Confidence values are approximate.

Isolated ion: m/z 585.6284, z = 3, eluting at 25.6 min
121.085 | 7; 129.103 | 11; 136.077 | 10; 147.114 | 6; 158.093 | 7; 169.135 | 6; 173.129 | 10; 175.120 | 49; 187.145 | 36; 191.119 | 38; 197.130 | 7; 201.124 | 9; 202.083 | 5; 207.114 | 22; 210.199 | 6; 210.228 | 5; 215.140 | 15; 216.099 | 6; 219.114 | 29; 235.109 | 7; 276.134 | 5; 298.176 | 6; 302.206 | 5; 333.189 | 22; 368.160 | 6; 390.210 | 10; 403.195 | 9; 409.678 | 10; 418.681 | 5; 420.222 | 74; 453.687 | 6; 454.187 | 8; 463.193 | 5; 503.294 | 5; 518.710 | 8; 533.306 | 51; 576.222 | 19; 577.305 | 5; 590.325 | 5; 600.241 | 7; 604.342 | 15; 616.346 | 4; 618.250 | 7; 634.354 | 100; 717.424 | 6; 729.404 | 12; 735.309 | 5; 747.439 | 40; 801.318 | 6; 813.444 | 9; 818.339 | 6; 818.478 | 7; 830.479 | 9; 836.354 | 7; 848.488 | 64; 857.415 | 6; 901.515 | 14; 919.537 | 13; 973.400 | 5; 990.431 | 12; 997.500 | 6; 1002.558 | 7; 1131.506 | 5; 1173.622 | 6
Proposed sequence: FAGSNSGNTATLTISGTR 99%
Modified residues: none
Chemical formula: C72H119N23O28
Theoretical neutral mass: 1753.8595 Da
Precursor error: +2.2 ppm
Intensity explained: 69%
Backbone bonds with an ion: 11 of 17
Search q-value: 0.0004
Protein: Ig-like domain-containing protein (A0A452SXD3)
Residues: 116-133
Labelled peaks: 158.093 y1-NH3; 173.129 int IS-CO; 175.120 y1; 187.145 int TL-CO; 191.119 a2; 197.130 int TL-H2O; 201.124 int IS; 202.083 int SN; 215.140 int TL; 216.099 int NT; 219.114 b2; 276.134 b3; 333.189 y3; 403.195 y4-NH3; 420.222 y4; 533.306 y5; 616.346 y6-H2O; 634.354 y6; 735.309 b8; 747.439 y7; 818.339 b9-H2O; 830.479 y8-H2O; 836.354 b9; 848.488 y8; 901.515 y9-H2O; 990.431 b11-H2O; 1002.558 y10-H2O; 1173.622 y12-H2O

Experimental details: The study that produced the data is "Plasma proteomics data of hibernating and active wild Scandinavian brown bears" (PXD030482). Material from Ursus arctos arctos was analysed. The sample: material: blood plasma (EDTA); extract: 50K MWCO filter permeate. The proteins were cleaved with trypsin. MS instrument: Q Exactive HF | fragmentation: HCD.